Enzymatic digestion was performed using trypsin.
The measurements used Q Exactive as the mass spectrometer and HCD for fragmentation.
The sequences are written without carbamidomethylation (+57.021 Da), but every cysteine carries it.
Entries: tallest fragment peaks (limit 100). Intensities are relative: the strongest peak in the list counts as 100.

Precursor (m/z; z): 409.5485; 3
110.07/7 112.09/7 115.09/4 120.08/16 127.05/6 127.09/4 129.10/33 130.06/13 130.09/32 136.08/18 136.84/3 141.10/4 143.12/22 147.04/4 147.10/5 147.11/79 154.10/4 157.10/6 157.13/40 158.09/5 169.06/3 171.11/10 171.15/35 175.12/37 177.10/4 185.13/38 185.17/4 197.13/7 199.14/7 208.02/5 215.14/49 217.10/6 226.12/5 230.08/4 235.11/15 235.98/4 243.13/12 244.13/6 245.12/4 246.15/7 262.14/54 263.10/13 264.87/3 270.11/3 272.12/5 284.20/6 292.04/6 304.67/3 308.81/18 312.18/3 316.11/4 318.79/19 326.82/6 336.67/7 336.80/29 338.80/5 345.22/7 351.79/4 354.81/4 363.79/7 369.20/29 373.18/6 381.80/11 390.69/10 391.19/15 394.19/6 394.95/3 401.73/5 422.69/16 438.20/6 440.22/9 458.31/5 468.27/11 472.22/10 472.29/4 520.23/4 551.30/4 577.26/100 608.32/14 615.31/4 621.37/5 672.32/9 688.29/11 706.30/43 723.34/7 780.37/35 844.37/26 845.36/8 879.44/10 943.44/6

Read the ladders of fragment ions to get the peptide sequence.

Neutral mass 1225.624 Da (precursor m/z 409.5485, 3+).

y series (read from the C-terminus; start 19.018, water plus a proton):
y1 175.12: +156.10 = R
y2 312.18: +137.06 = H
y3 369.20: +57.02 = G
y4 468.27: +99.07 = V
y5 615.31: +147.04 = M(+15.99)
y6 672.32: +57.01 = G
y8 844.37: +172.05 = a gap that could be D + G
y9 943.44: +99.07 = V
Final y -> MH+: 283.19 = a gap, left open

b series (read from the N-terminus; start 1.007, a proton):
b2 185.13: +184.12 = a gap that could be A + L/I
b3 284.20: +99.07 = V

Reading, N- to C-terminus: [184.12]VV[172.05]GM[+15.9949]VGHR (unresolved stretches are given as masses).

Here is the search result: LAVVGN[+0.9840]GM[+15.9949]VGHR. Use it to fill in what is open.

184.12 Da is LA, whose residues add up to 184.121.
172.05 Da is GN[+0.9840], whose residues add up to 172.048.
Peptide mass: 1225.624 Da (calculated).

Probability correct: 0.98
Assignments: 157.13: a2, 185.13: b2, 175.12: y1, 780.37: y8-CH4SO, 369.20: y3, 844.37: y8, 422.69: y8^2+, 608.32: y6-CH4SO, 468.27: y4, 879.44: y9-CH4SO, 472.22: y9^2+, 390.69: y8-CH4SO^2+, 672.32: y6, 440.22: y9-CH4SO^2+, 336.67: y6^2+, 110.07: imm(H), 112.09: imm(R-NH3), 943.44: y9, 284.20: b3, 158.09: y1-NH3, 272.12: internal-VGN[+0.9840], 230.08: internal-GN[+0.9840]G, 615.31: y5, 304.67: y6-CH4SO^2+, 312.18: y2